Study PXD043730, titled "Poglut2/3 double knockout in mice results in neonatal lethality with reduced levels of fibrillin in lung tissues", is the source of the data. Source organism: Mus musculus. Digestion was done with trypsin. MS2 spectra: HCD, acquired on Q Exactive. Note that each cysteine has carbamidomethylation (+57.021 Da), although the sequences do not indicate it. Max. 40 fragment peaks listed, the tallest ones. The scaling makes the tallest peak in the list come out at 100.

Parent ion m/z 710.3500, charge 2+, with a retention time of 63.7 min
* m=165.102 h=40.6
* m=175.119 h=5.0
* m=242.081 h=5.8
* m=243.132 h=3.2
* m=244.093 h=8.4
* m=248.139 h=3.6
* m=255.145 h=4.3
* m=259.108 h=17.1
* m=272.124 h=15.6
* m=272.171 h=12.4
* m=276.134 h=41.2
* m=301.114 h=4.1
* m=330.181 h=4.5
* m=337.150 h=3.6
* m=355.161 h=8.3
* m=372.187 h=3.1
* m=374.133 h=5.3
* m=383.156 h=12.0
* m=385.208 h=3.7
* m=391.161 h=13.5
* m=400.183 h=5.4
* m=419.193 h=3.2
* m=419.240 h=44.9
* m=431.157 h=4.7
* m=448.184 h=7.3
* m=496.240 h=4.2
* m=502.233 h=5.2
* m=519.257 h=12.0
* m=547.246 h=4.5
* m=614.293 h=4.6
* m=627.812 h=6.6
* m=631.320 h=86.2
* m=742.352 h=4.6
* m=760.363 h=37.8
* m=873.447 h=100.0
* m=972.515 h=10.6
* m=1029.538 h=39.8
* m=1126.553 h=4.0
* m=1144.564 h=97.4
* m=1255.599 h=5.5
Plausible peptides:
1. M[+15.9949]KDGQELQIADR (prob. 60%)
Measured neutral mass: 1418.685 Da
Peak identities: 1144.564 is y10 | 276.134 is b2 | 1029.538 is y9 | 259.108 is b2-NH3 | 391.161 is b3 | 972.515 is y8 | 448.184 is b4 | 374.133 is b3-NH3 | 175.119 is y1 | 431.157 is b4-NH3 | 614.293 is b11-H2O++ | 301.114 is internal DGQ | 1126.553 is y10-H2O | 248.139 is a2